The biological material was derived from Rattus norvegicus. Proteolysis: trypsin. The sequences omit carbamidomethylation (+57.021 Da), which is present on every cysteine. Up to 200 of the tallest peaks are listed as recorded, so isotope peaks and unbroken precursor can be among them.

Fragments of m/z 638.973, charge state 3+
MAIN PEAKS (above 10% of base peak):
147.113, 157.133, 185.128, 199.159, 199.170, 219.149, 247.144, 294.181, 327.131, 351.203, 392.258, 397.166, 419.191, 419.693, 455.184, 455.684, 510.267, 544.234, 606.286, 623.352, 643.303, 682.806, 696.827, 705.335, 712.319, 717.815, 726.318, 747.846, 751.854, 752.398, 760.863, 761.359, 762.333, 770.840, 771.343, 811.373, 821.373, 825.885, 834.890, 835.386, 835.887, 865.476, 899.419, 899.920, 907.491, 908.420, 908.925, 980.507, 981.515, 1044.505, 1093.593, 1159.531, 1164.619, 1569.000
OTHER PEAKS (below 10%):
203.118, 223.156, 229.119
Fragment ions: 147.11 is y1; 219.15 is a2; 247.14 is b2; 294.18 is y2; 351.20 is y3; 397.17 is int(MQH); 455.18 is b7++; 455.68 is b7++ iso1; 544.23 is int(FMQH); 643.30 is b5; 682.81 is b11++; 696.83 is y12-NH3++; 705.34 is y12++; 726.32 is b12++; 760.86 is y13-NH3++; 761.36 is y13-NH3++ iso1; 811.37 is b14++; 825.89 is y14-H2O++; 834.89 is y14++; 835.39 is y14++ iso1; 835.89 is y14++ iso2; 899.42 is y15-H2O++; 899.92 is y15-H2O++ iso1; 907.49 is y8; 908.42 is y15++; 908.93 is y15++ iso1; 1159.53 is y10
Likeliest peptide: VFMQHIDVLENSLGFK plus a calcium ion in place of two protons (+37.947 Da), site not determined, probability 0.90